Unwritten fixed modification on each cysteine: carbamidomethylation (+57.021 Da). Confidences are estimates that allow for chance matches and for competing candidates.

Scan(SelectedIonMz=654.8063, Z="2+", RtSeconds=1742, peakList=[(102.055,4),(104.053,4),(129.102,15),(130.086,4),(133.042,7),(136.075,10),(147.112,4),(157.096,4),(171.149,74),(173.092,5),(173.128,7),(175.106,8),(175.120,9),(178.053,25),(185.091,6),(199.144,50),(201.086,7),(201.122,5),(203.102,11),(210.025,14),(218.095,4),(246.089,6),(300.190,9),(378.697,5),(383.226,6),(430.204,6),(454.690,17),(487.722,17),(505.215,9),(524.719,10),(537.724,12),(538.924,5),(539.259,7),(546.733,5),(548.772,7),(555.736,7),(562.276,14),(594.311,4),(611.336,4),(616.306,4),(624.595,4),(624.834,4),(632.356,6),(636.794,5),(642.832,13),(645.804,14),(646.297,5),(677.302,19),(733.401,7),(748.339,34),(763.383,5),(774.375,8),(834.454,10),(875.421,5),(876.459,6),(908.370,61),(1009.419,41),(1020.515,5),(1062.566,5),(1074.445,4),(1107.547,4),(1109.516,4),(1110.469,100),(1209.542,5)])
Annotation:
- 175.120: y1
- 562.276: y4
- 677.302: y5
- 748.339: y6
- 908.370: y7
- 454.690: y7(2+)
- 1009.419: y8
- 505.215: y8(2+)
- 1110.469: y9
- 555.736: y9(2+)
- 1209.542: y10
- 199.144: b2
- 300.190: b3
- 546.733: y9-18(2+)
- 383.226: b4-18
- 171.149: a2
- 645.804: parent-18(2+)
- 646.297: parent-17(2+)
- 173.128: int(VT-28)
- 175.106: int(TT-28)
- 185.091: int(TT-18)
- 201.122: int(VT)
- 203.102: int(TT)
- 133.042: immonium C(cam)
Assignment: VVTTCADCNLR 99%
PTMs: only the fixed ones; Calculated mass: 1307.5962 Da; Error: +1.4 ppm; Matched intensity: 65%; Backbone bonds with an ion: 8 of 10; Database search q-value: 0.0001; Source protein: WD repeat-containing protein 76 (WDR76, Q9H967)

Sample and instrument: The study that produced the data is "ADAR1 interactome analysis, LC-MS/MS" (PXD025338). Species of origin: Homo sapiens. The sample: strain: HEK-293T; material: cells. Cleavage enzyme: trypsin. Acquisition details: instrument Q Exactive, fragmentation HCD.